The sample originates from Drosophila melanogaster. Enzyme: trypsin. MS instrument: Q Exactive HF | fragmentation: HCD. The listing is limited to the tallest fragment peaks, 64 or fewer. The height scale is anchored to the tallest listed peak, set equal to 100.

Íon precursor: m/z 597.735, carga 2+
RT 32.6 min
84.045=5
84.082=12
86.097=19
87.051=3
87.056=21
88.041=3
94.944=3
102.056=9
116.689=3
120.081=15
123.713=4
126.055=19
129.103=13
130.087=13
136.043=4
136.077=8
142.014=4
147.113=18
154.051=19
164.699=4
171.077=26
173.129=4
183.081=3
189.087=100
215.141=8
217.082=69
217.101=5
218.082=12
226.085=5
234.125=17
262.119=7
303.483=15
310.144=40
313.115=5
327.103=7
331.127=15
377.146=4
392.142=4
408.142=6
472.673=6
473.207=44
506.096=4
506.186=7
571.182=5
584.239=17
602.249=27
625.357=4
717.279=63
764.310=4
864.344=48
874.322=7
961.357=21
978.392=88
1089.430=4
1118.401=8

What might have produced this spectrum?
1) SENFDEYM(diox)K (confidence 90%)

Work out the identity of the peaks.
immonium E-H2O 84.045; immonium K-NH3 84.082; immonium N 87.056; immonium D 88.041; immonium E 102.056; immonium F 120.081; y(1)-H2O 129.103; y(1)-NH3 130.087; immonium Y 136.077; y(1) 147.113; a(2) 189.087; b(2) 217.082; int(NF-CO) 234.125; int(NF) 262.119; y(2) 310.144; b(3)-H2O 313.115; int(YM(diox)) 327.103; b(3) 331.127; int(NFD) 377.146; int(DEY) 408.142; y(3) 473.207; int(ENFD) 506.186; y(4)-H2O 584.239; y(4) 602.249; y(5) 717.279; y(6) 864.344; y(7)-NH3 961.357; y(7) 978.392; y(8)-H2O 1089.430

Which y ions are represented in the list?
y1, y2, y3, y4, y5, y6 and y7.

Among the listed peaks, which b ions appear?
b2 and b3.

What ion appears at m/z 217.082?
m/z 217.082 is identified as b(2), representing the first 2 residues (SE), charge 1+.

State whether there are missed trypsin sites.
No, none.